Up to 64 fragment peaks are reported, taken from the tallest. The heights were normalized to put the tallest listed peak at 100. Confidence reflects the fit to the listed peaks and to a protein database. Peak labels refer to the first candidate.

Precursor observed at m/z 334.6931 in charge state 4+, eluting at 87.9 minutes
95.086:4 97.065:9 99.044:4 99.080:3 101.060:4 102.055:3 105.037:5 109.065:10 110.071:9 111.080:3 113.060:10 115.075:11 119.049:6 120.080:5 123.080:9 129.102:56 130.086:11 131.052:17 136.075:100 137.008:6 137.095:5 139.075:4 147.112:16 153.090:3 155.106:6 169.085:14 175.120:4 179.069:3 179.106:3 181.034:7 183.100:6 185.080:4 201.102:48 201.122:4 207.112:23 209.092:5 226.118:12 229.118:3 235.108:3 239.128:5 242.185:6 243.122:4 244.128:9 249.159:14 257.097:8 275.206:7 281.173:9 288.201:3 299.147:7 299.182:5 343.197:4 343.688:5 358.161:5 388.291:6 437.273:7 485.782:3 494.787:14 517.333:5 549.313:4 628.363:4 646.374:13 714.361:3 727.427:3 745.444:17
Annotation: y1 at 147.112, y2 at 275.206, y3 at 388.291, y4 at 517.333, y5 at 646.374, y6 at 745.444, y7^2+ at 437.273, y8^2+ at 494.787, b2 at 235.108, y1-18 at 129.102, y1-17 at 130.086, y5-18 at 628.363, y6-18 at 727.427, y8-18^2+ at 485.782, a2 at 207.112, DKV internal at 343.197, VEE internal at 358.161, imm. E at 102.055, imm. Y at 136.075
Candidate sequences:
1. AYIDKVEELKK 0.99
Chemical formula: C61H102N14O19
Calculated monoisotopic mass: 1334.7446 Da
Matched intensity: 48%
Bond coverage: 9 of 10
Taxon: Macaca mulatta
Precursor neutral mass: 1334.743 Da

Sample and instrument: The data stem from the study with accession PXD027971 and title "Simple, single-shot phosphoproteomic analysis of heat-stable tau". The study covers Macaca mulatta and Rattus norvegicus. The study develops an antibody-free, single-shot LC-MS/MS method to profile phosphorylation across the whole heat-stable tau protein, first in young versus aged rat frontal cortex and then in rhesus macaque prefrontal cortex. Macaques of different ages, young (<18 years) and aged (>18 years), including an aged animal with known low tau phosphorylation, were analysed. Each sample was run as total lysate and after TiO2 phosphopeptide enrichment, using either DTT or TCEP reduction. Experimental condition: material: dorsolateral prefrontal cortex; time: 25.3 years of age; age group: aged; extract: heat-stable fraction, total lysate (unenriched). Enzyme: trypsin. The peptides were measured on Q Exactive.